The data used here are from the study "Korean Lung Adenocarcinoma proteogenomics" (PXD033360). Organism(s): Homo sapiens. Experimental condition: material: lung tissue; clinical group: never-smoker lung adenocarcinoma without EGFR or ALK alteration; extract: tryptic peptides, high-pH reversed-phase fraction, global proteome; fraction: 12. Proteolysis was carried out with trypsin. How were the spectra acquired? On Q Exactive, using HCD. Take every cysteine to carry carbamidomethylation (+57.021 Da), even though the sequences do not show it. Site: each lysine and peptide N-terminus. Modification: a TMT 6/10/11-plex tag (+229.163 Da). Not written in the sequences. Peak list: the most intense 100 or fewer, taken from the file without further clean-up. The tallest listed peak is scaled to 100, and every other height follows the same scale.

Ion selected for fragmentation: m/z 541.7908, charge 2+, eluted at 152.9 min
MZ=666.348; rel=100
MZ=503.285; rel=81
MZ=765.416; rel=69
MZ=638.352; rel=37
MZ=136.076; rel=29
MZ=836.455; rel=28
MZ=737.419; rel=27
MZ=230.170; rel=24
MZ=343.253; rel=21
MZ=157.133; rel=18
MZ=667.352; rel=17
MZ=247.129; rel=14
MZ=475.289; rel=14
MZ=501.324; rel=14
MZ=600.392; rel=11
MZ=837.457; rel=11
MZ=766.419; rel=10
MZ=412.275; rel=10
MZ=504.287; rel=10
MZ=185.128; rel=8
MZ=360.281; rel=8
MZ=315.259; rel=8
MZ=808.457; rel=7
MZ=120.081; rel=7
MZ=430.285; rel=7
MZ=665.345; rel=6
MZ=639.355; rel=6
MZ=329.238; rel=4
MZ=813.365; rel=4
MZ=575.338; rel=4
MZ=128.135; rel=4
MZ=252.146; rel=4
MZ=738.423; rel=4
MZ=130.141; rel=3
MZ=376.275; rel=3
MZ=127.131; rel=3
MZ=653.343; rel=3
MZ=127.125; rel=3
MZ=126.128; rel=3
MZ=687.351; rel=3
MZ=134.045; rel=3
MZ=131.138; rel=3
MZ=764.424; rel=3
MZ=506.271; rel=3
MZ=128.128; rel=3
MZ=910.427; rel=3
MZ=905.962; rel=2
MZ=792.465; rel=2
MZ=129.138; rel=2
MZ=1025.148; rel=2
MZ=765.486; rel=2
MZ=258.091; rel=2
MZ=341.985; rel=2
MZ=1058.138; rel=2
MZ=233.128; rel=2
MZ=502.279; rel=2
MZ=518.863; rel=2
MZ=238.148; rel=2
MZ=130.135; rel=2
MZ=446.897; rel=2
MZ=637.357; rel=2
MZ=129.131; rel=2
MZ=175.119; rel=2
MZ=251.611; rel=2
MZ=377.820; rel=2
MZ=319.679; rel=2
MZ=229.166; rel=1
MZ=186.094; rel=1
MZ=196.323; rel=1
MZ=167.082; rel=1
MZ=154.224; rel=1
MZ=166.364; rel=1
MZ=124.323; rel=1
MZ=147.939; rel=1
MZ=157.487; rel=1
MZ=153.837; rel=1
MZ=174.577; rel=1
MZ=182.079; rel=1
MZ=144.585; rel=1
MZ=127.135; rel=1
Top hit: LCYVALD
Estimated probability: 95%
Mods: only the fixed ones | Intensity explained: 80% | Bond coverage: 6 of 6 | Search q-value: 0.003
Peak annotations:
- 126.13: tag reporter
- 127.13: tag reporter
- 127.13: tag reporter
- 127.14: tag reporter
- 128.13: tag reporter
- 128.14: tag reporter
- 129.13: tag reporter
- 129.14: tag reporter
- 130.14: tag reporter
- 130.14: tag reporter
- 131.14: tag reporter
- 134.05: y1
- 136.08: immonium Y
- 157.13: AL-CO internal
- 185.13: AL internal
- 230.17: intact tag
- 247.13: y2
- 315.26: a1
- 343.25: b1
- 475.29: a2
- 503.29: b2
- 504.29: b2 isotope
- 638.35: a3
- 639.36: a3 isotope
- 666.35: b3
- 667.35: b3 isotope
- 737.42: a4
- 738.42: a4 isotope
- 765.42: b4
- 766.42: b4 isotope
- 808.46: a5
- 836.46: b5
- 837.46: b5 isotope